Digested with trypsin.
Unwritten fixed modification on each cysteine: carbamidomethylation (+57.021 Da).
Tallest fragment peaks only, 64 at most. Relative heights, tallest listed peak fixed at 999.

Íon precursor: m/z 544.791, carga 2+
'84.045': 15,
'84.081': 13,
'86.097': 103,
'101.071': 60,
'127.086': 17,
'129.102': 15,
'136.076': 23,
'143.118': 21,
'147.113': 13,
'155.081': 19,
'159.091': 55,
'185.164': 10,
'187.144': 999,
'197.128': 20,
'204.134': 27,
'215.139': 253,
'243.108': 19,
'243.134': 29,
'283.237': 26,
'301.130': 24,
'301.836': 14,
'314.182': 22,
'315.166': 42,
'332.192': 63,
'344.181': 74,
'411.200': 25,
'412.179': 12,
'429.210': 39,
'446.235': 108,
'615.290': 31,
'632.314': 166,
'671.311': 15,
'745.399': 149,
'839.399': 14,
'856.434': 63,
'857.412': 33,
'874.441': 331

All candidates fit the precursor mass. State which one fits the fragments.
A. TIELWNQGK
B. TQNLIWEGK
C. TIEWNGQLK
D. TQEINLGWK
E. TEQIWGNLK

A, TIELWNQGK.

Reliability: confident, 99%
Assignments: 187.144 [a2], 874.441 [y7], 215.139 [b2], 632.314 [y5], 745.399 [y6], 446.235 [y4], 86.097 [immonium L/I], 344.181 [b3], 332.192 [y3], 856.434 [y7-H2O], 101.071 [immonium Q], 159.091 [immonium W], 315.166 [y3-NH3], 429.210 [y4-NH3], 857.412 [y7-NH3], 615.290 [y5-NH3], 243.134 [int IE], 204.134 [y2], 301.130 [int WN], 314.182 [y3-H2O], 197.128 [b2-H2O], 243.108 [int NQ], 84.045 [immonium E-H2O], 129.102 [y1-H2O], 147.113 [y1], 84.081 [immonium K-NH3]